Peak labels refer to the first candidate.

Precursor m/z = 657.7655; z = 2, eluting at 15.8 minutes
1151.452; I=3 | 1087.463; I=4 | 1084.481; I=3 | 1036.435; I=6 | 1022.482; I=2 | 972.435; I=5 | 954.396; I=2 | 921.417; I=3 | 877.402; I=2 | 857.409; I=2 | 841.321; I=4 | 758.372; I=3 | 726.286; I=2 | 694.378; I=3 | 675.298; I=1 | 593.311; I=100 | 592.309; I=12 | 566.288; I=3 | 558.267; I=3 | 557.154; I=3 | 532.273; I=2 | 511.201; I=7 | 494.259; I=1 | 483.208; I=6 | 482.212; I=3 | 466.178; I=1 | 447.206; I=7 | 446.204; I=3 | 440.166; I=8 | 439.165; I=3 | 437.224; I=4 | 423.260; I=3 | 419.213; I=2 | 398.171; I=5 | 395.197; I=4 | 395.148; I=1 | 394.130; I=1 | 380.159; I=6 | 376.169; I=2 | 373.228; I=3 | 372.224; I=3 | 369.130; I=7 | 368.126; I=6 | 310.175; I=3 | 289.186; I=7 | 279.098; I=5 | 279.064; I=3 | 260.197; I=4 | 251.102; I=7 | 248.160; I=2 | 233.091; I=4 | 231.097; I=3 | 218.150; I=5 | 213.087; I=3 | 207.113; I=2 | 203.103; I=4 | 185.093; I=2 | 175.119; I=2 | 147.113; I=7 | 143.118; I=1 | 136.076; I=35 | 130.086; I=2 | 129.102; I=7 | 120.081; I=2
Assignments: 136.08 -> imm Y | 147.11 -> y1+ | 129.10 -> y1-H2O+ | 251.10 -> a2+ | 1036.44 -> y8+ | 972.44 -> y8-CH4SO+ | 279.10 -> b2+ | 395.20 -> y3+ | 1087.46 -> y9-CH4SO+ | 558.27 -> y4+ | 1151.45 -> y9+ | 758.37 -> y6+ | 921.42 -> y7+ | 557.15 -> b4+ | 694.38 -> y6-CH4SO+ | 857.41 -> y7-CH4SO+ | 130.09 -> y1-NH3+ | 248.16 -> y2+ | 494.26 -> y4-CH4SO+ | 394.13 -> b3+
First choice: YDDM(diox)VTYM(ox)TK [90%]
Modified residues: dioxidation on M4 and oxidation on M8
Formula: C55H83N11O22S2
Monoisotopic mass: 1313.5156 Da
Matched intensity: 30%
Backbone bonds with an ion: 8 of 9
Measured neutral mass: 1313.516 Da

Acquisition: Protein cleavage by trypsin. How were the ions fragmented? By HCD.